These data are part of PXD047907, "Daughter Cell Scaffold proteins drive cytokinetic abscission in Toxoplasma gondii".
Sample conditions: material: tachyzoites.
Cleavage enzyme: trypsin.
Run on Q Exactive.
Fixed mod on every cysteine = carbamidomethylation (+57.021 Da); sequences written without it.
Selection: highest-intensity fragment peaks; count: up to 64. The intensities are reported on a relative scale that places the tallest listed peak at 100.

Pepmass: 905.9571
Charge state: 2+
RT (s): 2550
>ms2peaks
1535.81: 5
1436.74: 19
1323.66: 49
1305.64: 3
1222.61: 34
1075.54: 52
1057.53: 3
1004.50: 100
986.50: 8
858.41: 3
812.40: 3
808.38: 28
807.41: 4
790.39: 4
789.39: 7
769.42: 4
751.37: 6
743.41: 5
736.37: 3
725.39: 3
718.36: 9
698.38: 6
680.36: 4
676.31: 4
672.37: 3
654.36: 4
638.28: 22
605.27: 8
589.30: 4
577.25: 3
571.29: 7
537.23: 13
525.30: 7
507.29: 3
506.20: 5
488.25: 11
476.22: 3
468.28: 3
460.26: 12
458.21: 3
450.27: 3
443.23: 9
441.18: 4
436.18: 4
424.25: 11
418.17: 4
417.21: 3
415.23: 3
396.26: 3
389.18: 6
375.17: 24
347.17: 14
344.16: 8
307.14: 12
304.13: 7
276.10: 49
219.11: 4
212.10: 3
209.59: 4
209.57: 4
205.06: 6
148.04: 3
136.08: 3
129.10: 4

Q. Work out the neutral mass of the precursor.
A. 1809.900 Da, the result of (m/z minus 1.00728) times 2.

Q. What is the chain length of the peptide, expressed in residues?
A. The peptide has 17 residues.

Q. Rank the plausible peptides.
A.
* AGM[Oxidation]VLTFAPVGLTTECK, 99%

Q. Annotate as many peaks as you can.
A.
mz,ion
307.14,y2
436.18,y3
537.23,y4
638.28,y5
751.37,y6
808.38,y7
1004.50,y9
1075.54,y10
1222.61,y11
1323.66,y12
1436.74,y13
1535.81,y14
276.10,b3
375.17,b4
488.25,b5
589.30,b6
736.37,b7
129.10,y1-H2O
418.17,y3-H2O
986.50,y9-H2O
1057.53,y10-H2O
1305.64,y12-H2O
212.10,b3-CH4SO
424.25,b5-CH4SO
525.30,b6-CH4SO
571.29,b6-H2O
672.37,b7-CH4SO
718.36,b7-H2O
743.41,b8-CH4SO
789.39,b8-H2O
347.17,a4
460.26,a5
205.06,int GM[Oxidation]
304.13,int GM[Oxidation]V
415.23,int FAPV
417.21,int GM[Oxidation]VL
468.28,int PVGLT